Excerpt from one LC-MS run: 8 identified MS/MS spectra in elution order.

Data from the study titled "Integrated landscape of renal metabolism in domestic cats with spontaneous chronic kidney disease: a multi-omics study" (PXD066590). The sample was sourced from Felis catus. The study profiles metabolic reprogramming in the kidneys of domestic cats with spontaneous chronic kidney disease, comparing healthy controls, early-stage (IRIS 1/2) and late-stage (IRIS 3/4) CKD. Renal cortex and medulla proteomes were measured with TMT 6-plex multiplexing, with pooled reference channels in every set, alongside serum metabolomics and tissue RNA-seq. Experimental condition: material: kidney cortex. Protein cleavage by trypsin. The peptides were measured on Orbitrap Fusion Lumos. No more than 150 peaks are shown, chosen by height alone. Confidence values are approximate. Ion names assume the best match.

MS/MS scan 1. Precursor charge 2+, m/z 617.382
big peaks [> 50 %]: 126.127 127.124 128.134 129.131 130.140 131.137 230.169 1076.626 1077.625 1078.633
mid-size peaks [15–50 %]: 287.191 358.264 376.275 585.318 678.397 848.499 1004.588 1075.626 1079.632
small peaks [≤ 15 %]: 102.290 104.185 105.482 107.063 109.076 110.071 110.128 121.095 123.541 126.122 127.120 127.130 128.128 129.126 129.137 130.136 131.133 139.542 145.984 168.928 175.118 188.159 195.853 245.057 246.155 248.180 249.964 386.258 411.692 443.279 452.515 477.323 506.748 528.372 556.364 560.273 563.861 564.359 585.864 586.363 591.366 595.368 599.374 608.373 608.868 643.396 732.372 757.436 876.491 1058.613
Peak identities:
* 376.28 = y1 +K(tmt)
* 477.32 = y2 +T
* 591.37 = y3 +N
* 678.40 = y4 +S
* 848.50 = y6 +GL
* 287.19 = b1 +(tmt)-G
* 386.26 = b2 +V
* 443.28 = b3 +G
* 556.36 = b4 +L
* 643.40 = b5 +S
* 757.44 = b6 +N
* 358.26 = a2
* 528.37 = a4
* 608.37 = prec-H2O++
* 230.17 = cleaved tag
* 126.12 = reporter
* 126.13 = reporter
* 127.12 = reporter
* 127.12 = reporter
* 127.13 = reporter
* 128.13 = reporter
* 128.13 = reporter
* 129.13 = reporter
* 129.13 = reporter
* 129.14 = reporter
* 130.14 = reporter
* 130.14 = reporter
* 131.13 = reporter
* 131.14 = reporter
Proposed peptide: (tmt)-GVGLSNTK(tmt) (0.99)
Chemical formula: C48[13C]8H98N12[15N]2O16
Monoisotopic mass: 1232.7494 Da
Backbone bonds with an ion: 7 of 7

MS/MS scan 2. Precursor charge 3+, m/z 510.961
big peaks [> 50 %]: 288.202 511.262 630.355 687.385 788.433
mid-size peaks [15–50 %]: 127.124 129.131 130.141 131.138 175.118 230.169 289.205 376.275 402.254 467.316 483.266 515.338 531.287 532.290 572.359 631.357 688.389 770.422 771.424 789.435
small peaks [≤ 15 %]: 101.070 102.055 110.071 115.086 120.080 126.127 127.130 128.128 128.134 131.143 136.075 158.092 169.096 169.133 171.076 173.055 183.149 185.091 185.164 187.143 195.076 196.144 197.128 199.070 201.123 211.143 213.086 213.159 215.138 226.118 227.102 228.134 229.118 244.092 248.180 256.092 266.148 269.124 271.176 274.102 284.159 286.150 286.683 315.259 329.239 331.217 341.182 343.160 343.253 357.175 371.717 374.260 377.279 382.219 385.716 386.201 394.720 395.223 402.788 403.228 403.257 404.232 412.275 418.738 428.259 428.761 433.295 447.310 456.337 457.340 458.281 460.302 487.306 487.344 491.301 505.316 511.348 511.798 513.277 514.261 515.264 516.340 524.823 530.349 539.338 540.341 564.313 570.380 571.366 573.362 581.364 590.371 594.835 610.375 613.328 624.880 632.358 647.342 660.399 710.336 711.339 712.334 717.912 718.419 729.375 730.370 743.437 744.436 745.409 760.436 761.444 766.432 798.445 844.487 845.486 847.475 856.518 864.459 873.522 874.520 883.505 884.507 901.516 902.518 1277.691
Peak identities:
* 175.12 = y1 +R
* 288.20 = y2 +I
* 403.23 = y3 +D
* 531.29 = y4 +Q
* 266.15 = y4++
* 630.36 = y5 +V
* 743.44 = y6 +L
* 844.49 = y7 +T
* 331.22 = b1 +(tmt)-T
* 402.25 = b2 +A
* 515.34 = b3 +I
* 572.36 = b4 +G
* 687.39 = b5 +D
* 788.43 = b6 +T
* 901.52 = b7 +L
* 158.09 = y1-NH3
* 271.18 = y2-NH3
* 386.20 = y3-NH3
* 513.28 = y4-H2O
* 514.26 = y4-NH3
* 613.33 = y5-NH3
* 770.42 = b6-H2O
* 883.51 = b7-H2O
* 374.26 = a2
* 487.34 = a3
* 760.44 = a6
* 873.52 = a7
* 173.06 = GD internal
* 185.16 = LV-CO internal
* 187.14 = TL-CO internal
* 197.13 = TL-H2O internal
* 201.12 = DI-CO internal
* 213.16 = LV internal
* 215.14 = TL internal
* 228.13 = VQ internal
* 229.12 = DI internal
* 244.09 = QD internal
* 256.09 = GDT-H2O internal
* 274.10 = GDT internal
* 343.16 = VQD internal
* 357.18 = QDI internal
* 101.07 = immonium Q
* 230.17 = cleaved tag
* 126.13 = reporter
* 127.12 = reporter
* 127.13 = reporter
* 128.13 = reporter
* 128.13 = reporter
* 129.13 = reporter
* 130.14 = reporter
* 131.14 = reporter
* 131.14 = reporter
* 289.21 = y2 iso1
* 403.26 = b2 iso1
* 404.23 = y3 iso1
* 515.26 = y4-NH3 iso1
* 516.34 = b3 iso1
* 532.29 = y4 iso1
* 573.36 = b4 iso1
* 631.36 = y5 iso1
* 632.36 = y5 iso2
* 688.39 = b5 iso1
* 744.44 = y6 iso1
* 761.44 = a6 iso1
* 771.42 = b6-H2O iso1
* 789.44 = b6 iso1
* 874.52 = a7 iso1
* 884.51 = b7-H2O iso1
* 902.52 = b7 iso1
Proposed peptide: (tmt)-TAIGDTLVQDIR (0.99)
Chemical formula: C63[13C]4H116N17[15N]O22
Monoisotopic mass: 1529.8616 Da
Backbone bonds with an ion: 11 of 11

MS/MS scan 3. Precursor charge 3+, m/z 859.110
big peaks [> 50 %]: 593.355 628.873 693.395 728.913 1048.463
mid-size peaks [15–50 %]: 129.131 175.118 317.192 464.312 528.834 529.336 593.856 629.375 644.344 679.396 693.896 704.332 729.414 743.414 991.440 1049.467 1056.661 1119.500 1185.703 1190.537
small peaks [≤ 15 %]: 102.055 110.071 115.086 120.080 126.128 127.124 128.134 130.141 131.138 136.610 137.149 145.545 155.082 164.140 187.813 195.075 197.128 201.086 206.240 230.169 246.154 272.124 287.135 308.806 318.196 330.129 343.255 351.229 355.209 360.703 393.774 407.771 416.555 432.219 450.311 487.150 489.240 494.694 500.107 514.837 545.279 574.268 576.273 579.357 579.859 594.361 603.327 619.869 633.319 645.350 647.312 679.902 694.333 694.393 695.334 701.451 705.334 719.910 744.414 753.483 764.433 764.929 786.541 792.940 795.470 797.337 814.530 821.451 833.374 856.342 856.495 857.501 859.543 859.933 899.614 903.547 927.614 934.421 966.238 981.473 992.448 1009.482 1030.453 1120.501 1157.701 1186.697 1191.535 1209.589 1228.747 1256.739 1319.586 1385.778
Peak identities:
* 175.12 = y1 +R
* 246.15 = y2 +A
* 317.19 = y3 +A
* 432.22 = y4 +D
* 489.24 = y5 +G
* 576.27 = y6 +S
* 647.31 = y7 +A
* 704.33 = y8 +G
* 833.37 = y9 +E
* 934.42 = y10 +T
* 991.44 = y11 +G
* 1048.46 = y12 +G
* 1119.50 = y13 +A
* 1190.54 = y14 +A
* 1319.59 = y15 +E
* 701.45 = b4
* 351.23 = b4++
* 814.53 = b5 +I
* 407.77 = b5++
* 927.61 = b6 +I
* 464.31 = b6++
* 1056.66 = b7 +E
* 528.83 = b7++
* 1185.70 = b8 +E
* 593.36 = b8++
* 1256.74 = b9 +A
* 628.87 = b9++
* 1385.78 = b10 +E
* 693.40 = b10++
* 728.91 = b11++ +A
* 764.43 = b12++ +A
* 792.94 = b13++ +G
* 821.45 = b14++ +G
* 1030.45 = y12-H2O
* 619.87 = b9-H2O++
* 719.91 = b11-H2O++
* 786.54 = a5
* 1157.70 = a8
* 1228.75 = a9
* 201.09 = EA internal
* 272.12 = AEA internal
* 287.14 = AGGT internal
* 330.13 = EEA internal
* 102.06 = immonium E
* 230.17 = cleaved tag
* 126.13 = reporter
* 127.12 = reporter
* 128.13 = reporter
* 129.13 = reporter
* 130.14 = reporter
* 131.14 = reporter
* 318.20 = y3 iso1
* 529.34 = b7++ iso1
* 593.86 = b8++ iso1
* 594.36 = b8++ iso2
* 629.38 = b9++ iso1
* 693.90 = b10++ iso1
* 694.39 = b10++ iso2
* 705.33 = y8 iso1
* 729.41 = b11++ iso1
* 764.93 = b12++ iso1
* 992.45 = y11 iso1
* 1049.47 = y12 iso1
* 1120.50 = y13 iso1
* 1186.70 = b8 iso1
* 1191.54 = y14 iso1
Proposed peptide: (tmt)-RLTTIIEEAEAAGGTEGASGDAAR (0.99)
Chemical formula: C103[13C]4H180N31[15N]O41
Monoisotopic mass: 2574.3088 Da
Backbone bonds with an ion: 20 of 23

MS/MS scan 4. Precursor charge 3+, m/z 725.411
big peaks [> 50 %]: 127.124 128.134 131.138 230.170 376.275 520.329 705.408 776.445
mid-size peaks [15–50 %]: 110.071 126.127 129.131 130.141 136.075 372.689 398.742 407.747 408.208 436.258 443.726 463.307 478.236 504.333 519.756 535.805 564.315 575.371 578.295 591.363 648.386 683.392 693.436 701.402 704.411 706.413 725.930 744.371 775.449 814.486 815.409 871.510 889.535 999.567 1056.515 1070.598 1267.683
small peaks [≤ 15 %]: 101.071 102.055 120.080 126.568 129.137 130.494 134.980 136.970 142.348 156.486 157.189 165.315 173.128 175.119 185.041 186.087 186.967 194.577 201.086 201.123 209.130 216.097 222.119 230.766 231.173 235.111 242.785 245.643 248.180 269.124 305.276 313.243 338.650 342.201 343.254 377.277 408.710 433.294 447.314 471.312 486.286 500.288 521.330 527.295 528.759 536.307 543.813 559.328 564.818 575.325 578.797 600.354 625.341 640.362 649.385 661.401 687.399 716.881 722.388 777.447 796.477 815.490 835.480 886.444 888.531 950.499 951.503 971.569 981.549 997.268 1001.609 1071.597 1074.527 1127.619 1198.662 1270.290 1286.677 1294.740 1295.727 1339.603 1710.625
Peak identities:
* 376.28 = y1 +K(tmt)
* 463.31 = y2 +S
* 520.33 = y3 +G
* 591.36 = y4 +A
* 648.39 = y5 +G
* 705.41 = y6 +G
* 776.45 = y7 +A
* 889.54 = y8 +L
* 343.25 = b1 +(tmt)-L
* 471.31 = b2 +Q
* 600.35 = b3 +E
* 701.40 = b4 +T
* 814.49 = b5 +L
* 871.51 = b6 +G
* 999.57 = b7 +Q
* 1070.60 = b8 +A
* 1127.62 = b9 +G
* 1198.66 = b10 +A
* 687.40 = y6-H2O
* 436.26 = y8-H2O++
* 543.81 = y11-H2O++
* 1286.68 = y13-NH3
* 683.39 = b4-H2O
* 796.48 = b5-H2O
* 981.55 = b7-H2O
* 1267.68 = b11-H2O
* 971.57 = a7
* 173.13 = SL-CO internal
* 186.09 = GQ internal
* 201.12 = SL internal
* 216.10 = GAS internal
* 101.07 = immonium Q
* 102.06 = immonium E
* 230.17 = cleaved tag
* 126.13 = reporter
* 127.12 = reporter
* 128.13 = reporter
* 129.13 = reporter
* 129.14 = reporter
* 130.14 = reporter
* 131.14 = reporter
* 231.17 = cleaved tag iso1
* 377.28 = y1 iso1
* 521.33 = y3 iso1
* 649.39 = y5 iso1
* 706.41 = y6 iso1
* 777.45 = y7 iso1
* 815.49 = b5 iso1
* 1071.60 = b8 iso1
Proposed peptide: (tmt)-LQETLGQAGASLAGGAGSK(tmt) (0.99)
Chemical formula: C87[13C]8H162N24[15N]2O31
Monoisotopic mass: 2173.2108 Da
Backbone bonds with an ion: 18 of 18

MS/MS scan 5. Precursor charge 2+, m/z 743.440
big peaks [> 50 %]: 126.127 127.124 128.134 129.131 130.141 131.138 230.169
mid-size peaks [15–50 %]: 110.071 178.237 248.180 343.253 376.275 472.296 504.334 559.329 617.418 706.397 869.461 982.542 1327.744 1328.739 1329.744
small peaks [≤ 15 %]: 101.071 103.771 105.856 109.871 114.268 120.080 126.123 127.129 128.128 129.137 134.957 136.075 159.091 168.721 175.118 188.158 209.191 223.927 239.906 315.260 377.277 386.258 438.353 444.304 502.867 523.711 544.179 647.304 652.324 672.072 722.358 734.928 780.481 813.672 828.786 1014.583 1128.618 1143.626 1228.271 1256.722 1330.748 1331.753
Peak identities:
* 376.28 = y1 +K(tmt)
* 504.33 = y2 +Q
* 617.42 = y3 +L
* 780.48 = y4 +Y
* 1014.58 = y6 +SF
* 1143.63 = y7 +E
* 343.25 = b1 +(tmt)-L
* 472.30 = b2 +E
* 559.33 = b3 +S
* 706.40 = b4 +F
* 869.46 = b5 +Y
* 982.54 = b6 +L
* 315.26 = a1
* 444.30 = a2
* 734.93 = prec-NH3++
* 101.07 = immonium Q
* 120.08 = immonium F
* 136.08 = immonium Y
* 230.17 = cleaved tag
* 126.12 = reporter
* 126.13 = reporter
* 127.12 = reporter
* 127.13 = reporter
* 128.13 = reporter
* 128.13 = reporter
* 129.13 = reporter
* 129.14 = reporter
* 130.14 = reporter
* 131.14 = reporter
* 377.28 = y1 iso1
Proposed peptide: (tmt)-LESFYLQK(tmt) (0.99)
Chemical formula: C65[13C]8H114N12[15N]2O18
Monoisotopic mass: 1484.8645 Da
Backbone bonds with an ion: 7 of 7

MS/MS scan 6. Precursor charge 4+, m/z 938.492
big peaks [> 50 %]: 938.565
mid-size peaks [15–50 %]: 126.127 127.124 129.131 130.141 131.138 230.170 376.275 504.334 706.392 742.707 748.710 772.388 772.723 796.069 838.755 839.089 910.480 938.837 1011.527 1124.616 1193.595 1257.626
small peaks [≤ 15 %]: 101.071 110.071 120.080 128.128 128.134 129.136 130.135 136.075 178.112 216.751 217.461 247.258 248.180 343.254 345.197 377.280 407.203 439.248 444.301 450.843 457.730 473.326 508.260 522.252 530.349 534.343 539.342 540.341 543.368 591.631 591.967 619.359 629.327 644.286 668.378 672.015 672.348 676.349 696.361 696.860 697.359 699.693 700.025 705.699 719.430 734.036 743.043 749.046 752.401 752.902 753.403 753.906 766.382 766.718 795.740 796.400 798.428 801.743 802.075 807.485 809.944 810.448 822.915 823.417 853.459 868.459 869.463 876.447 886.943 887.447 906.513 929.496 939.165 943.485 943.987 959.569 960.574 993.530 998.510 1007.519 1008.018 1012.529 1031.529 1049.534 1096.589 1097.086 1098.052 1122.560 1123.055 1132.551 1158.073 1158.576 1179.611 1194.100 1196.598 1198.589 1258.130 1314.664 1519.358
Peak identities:
* 376.28 = y1 +K(tmt)
* 504.33 = y2 +Q
* 619.36 = y3 +D
* 706.39 = y4 +S
* 853.46 = y5 +F
* 910.48 = y6 +G
* 1011.53 = y7 +T
* 1124.62 = y8 +L
* 345.20 = b1 +(tmt)-D
* 508.26 = b2 +Y
* 676.35 = b4 +PA
* 407.20 = b5++ +H
* 457.73 = b6++ +T
* 522.25 = b7++ +E
* 644.29 = b9++ +ED
* 822.92 = b10++ +K(tmt)
* 886.94 = b11++ +Q
* 591.63 = b11+++
* 943.49 = b12++ +I
* 629.33 = b12+++
* 1007.52 = b13++ +Q
* 672.02 = b13+++
* 705.70 = b14+++ +T
* 1122.56 = b15++ +E
* 748.71 = b15+++
* 1158.07 = b16++ +A
* 772.39 = b16+++
* 1193.60 = b17++ +A
* 796.07 = b17+++
* 1257.63 = b18++ +Q
* 838.76 = b18+++
* 876.45 = b19+++ +L
* 998.51 = b13-H2O++
* 101.07 = immonium Q
* 110.07 = immonium H
* 120.08 = immonium F
* 136.08 = immonium Y
* 230.17 = cleaved tag
* 126.13 = reporter
* 127.12 = reporter
* 128.13 = reporter
* 128.13 = reporter
* 129.13 = reporter
* 129.14 = reporter
* 130.14 = reporter
* 130.14 = reporter
* 131.14 = reporter
* 377.28 = y1 iso1
* 591.97 = b11+++ iso1
* 672.35 = b13+++ iso1
* 749.05 = b15+++ iso1
* 772.72 = b16+++ iso1
* 796.40 = b17+++ iso1
* 823.42 = b10++ iso1
* 839.09 = b18+++ iso1
* 887.45 = b11++ iso1
* 943.99 = b12++ iso1
* 1008.02 = b13++ iso1
* 1012.53 = y7 iso1
* 1123.06 = b15++ iso1
* 1158.58 = b16++ iso1
* 1194.10 = b17++ iso1
* 1258.13 = b18++ iso1
Proposed peptide: (tmt)-DYPAHTEEDK(tmt)QIQTEAAQLLTGFSDQK(tmt) (0.99)
Chemical formula: C156[13C]12H263N38[15N]3O55
Monoisotopic mass: 3749.9357 Da
Backbone bonds with an ion: 24 of 26

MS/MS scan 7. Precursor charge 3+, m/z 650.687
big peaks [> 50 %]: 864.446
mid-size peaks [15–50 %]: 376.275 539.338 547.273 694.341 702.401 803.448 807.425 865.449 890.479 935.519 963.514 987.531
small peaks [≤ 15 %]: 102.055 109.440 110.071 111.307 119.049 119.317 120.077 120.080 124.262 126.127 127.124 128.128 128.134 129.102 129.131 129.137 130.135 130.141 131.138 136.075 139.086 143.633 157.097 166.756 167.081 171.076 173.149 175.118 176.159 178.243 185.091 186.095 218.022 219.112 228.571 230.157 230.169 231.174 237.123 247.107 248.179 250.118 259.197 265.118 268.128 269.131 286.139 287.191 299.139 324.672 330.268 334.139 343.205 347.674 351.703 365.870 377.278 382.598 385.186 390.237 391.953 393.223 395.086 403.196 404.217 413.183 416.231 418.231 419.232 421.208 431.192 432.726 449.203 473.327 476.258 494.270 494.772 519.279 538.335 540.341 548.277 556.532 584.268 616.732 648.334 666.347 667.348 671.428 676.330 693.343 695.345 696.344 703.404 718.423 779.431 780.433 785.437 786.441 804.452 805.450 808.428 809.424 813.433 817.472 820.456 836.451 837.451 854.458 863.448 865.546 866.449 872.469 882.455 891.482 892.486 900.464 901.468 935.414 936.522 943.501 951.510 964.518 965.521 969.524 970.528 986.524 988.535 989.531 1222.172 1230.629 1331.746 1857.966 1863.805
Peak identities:
* 376.28 = y1 +K(tmt)
* 539.34 = y2 +Y
* 702.40 = y3 +Y
* 351.70 = y3++
* 803.45 = y4 +T
* 890.48 = y5 +S
* 987.53 = y6 +P
* 494.27 = y6++
* 287.19 = b1 +(tmt)-G
* 418.23 = b2 +M
* 547.27 = b3 +E
* 694.34 = b4 +F
* 807.43 = b5 +L
* 864.45 = b6 +G
* 963.51 = b7 +V
* 785.44 = y4-H2O
* 393.22 = y4-H2O++
* 872.47 = y5-H2O
* 969.52 = y6-H2O
* 676.33 = b4-H2O
* 1230.63 = b10-H2O
* 259.20 = a1
* 390.24 = a2
* 519.28 = a3
* 666.35 = a4
* 779.43 = a5
* 836.45 = a6
* 935.52 = a7
* 129.10 = GV-CO internal
* 157.10 = GV internal
* 167.08 = PS-H2O internal
* 185.09 = PS internal
* 237.12 = TY-CO internal
* 247.11 = TY-H2O internal
* 265.12 = TY internal
* 268.13 = PST-H2O internal
* 286.14 = PST internal
* 449.20 = PSTY internal
* 102.06 = immonium E
* 120.08 = immonium F
* 136.08 = immonium Y
* 230.17 = cleaved tag
* 126.13 = reporter
* 127.12 = reporter
* 128.13 = reporter
* 128.13 = reporter
* 129.13 = reporter
* 129.14 = reporter
* 130.14 = reporter
* 130.14 = reporter
* 131.14 = reporter
* 186.10 = PS internal iso1
* 231.17 = cleaved tag iso1
* 269.13 = PST-H2O internal iso1
* 377.28 = y1 iso1
* 419.23 = b2 iso1
* 494.77 = y6++ iso1
* 540.34 = y2 iso1
* 548.28 = b3 iso1
* 667.35 = a4 iso1
* 695.35 = b4 iso1
* 696.34 = b4 iso2
* 703.40 = y3 iso1
* 780.43 = a5 iso1
* 786.44 = y4-H2O iso1
* 804.45 = y4 iso1
* 805.45 = y4 iso2
* 808.43 = b5 iso1
* 809.42 = b5 iso2
* 837.45 = a6 iso1
* 865.45 = b6 iso1
* 866.45 = b6 iso2
* 891.48 = y5 iso1
* 892.49 = y5 iso2
* 936.52 = a7 iso1
* 964.52 = b7 iso1
* 965.52 = b7 iso2
* 970.53 = y6-H2O iso1
* 988.54 = y6 iso1
* 989.53 = y6 iso2
Proposed peptide: (tmt)-GMEFLGVPSTYYK(tmt) (0.99)
Chemical formula: C86[13C]8H142N16[15N]2O24S
Monoisotopic mass: 1949.0374 Da
Backbone bonds with an ion: 12 of 12

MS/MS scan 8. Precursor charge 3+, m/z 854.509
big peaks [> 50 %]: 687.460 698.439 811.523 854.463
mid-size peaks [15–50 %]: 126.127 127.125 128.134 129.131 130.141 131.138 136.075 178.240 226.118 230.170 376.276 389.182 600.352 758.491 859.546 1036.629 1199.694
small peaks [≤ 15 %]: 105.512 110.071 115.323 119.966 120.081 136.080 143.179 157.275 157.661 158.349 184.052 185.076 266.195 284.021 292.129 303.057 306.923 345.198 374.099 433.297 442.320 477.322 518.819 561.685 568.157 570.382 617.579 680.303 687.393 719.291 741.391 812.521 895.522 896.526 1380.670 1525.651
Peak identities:
* 376.28 = y1 +K(tmt)
* 477.32 = y2 +T
* 687.46 = y4 +PI
* 758.49 = y5 +A
* 859.55 = y6 +T
* 442.32 = b2 +(tmt)-VL
* 570.38 = b4 +GA
* 698.44 = b5 +Q
* 811.52 = b6 +L
* 1036.63 = b8 +PQ
* 1199.69 = b9 +Y
* 226.12 = PQ internal
* 292.13 = QY internal
* 389.18 = PQY internal
* 680.30 = PQYYQ internal
* 136.08 = immonium Y
* 230.17 = cleaved tag
* 126.13 = reporter
* 127.13 = reporter
* 128.13 = reporter
* 129.13 = reporter
* 130.14 = reporter
* 131.14 = reporter
* 812.52 = b6 iso1
Proposed peptide: (tmt)-VLGAQLPQYYQVLTAPITK(tmt) (0.99)
Chemical formula: C115[13C]8H199N25[15N]2O31
Monoisotopic mass: 2560.5034 Da
Backbone bonds with an ion: 11 of 18